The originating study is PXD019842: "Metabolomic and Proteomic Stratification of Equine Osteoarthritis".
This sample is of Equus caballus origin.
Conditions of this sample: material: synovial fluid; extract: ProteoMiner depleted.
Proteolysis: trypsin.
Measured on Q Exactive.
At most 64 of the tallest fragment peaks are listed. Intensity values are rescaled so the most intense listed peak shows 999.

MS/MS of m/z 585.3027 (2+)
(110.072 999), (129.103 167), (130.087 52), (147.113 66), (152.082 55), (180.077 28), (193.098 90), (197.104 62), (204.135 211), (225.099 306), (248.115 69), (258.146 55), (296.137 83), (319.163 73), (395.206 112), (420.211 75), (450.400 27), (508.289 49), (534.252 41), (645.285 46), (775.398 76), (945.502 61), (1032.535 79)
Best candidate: HSAVLQNTDGK
Chance of being right: 0.99
Modifications: none | Theoretical neutral mass: 1168.5836 Da | Error: +6.1 ppm | Bond coverage: 10 of 10 | From protein: Transferrin (TF, F6PKE1) | Position in protein: 513-523 | Protein's organism: Equus caballus | Neutral mass: 1168.591 Da | Order not shown by the fragments: none
Peak identities:
110.072	immonium H
129.103	y_1-H2O
130.087	y_1-NH3
147.113	y_1
197.104	a_2
204.135	y_2
225.099	b_2
258.146	internal SAV
296.137	b_3
319.163	y_3
395.206	b_4
420.211	y_4
508.289	b_5
534.252	y_5
645.285	y_6-NH3
775.398	y_7
945.502	y_9
1032.535	y_10